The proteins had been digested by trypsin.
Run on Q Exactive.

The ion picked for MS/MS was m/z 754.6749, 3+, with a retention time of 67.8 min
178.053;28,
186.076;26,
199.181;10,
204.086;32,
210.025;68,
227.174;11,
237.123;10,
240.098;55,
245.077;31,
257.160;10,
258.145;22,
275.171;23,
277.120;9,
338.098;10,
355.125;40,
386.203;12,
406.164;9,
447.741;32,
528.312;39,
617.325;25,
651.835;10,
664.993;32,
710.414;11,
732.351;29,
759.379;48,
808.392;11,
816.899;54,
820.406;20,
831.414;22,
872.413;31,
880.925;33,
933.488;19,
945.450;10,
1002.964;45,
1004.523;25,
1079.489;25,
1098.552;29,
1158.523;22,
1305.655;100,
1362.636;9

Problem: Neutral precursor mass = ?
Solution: That works out to 2261.003 Da: (m/z − 1.00728) × 3.

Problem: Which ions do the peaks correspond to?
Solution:
y2: 275.171
y5: 617.325
y6: 732.351
y7: 831.414
y11 2+: 651.835
y13 2+: 759.379
y14 2+: 816.899
y15 2+: 880.925
y16 2+: 945.450
y17 2+: 1002.964
y2-H2O: 257.160
y2-NH3: 258.145
y3-H2O: 386.203
y14-NH3 2+: 808.392
y15-NH3 2+: 872.413
b2-H2O: 240.098
b3-H2O: 355.125
internal DE: 245.077

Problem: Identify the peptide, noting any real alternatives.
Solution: EQDEQDSQTRDVVDNVEQK
Confidence: 99%

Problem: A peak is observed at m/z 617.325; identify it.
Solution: m/z: 617.325 | Ion: y5 | Description: the last 5 residues (NVEQK), charge 1+

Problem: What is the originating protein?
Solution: Uncharacterized protein, isoform T (CG3950, M9PDW8), residues 425 to 443; number of other genes with the same peptide: 2.